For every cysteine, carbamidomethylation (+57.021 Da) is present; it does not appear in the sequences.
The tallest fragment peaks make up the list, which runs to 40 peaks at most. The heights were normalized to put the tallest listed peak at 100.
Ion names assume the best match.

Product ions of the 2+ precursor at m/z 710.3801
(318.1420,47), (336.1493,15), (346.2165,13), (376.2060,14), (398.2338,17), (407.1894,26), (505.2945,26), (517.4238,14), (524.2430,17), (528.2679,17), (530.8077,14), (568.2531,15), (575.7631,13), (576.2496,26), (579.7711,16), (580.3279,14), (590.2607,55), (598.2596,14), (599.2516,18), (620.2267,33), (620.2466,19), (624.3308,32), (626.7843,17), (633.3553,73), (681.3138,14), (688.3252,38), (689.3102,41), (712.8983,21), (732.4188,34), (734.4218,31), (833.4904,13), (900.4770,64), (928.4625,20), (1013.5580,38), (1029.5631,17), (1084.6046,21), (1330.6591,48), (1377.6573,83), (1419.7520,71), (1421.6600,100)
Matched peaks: 505.2945 y5 | 633.3553 y6 | 732.4188 y7 | 900.4770 y9 | 1013.5580 y10 | 1084.6046 y11 | 624.3308 y12²⁺ | 336.1493 b3 | 407.1894 b4 | 688.3252 b7 | 318.1420 b3-H2O
First choice: ATYAIN[-17.0265]AVQSSLAK
Probability correct: 75%

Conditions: The sample was obtained from Caulobacter vibrioides NA1000. Sample conditions: strain: NA1000; medium: PYE. Proteolytic enzyme: trypsin. Spectra were acquired on timsTOF Pro.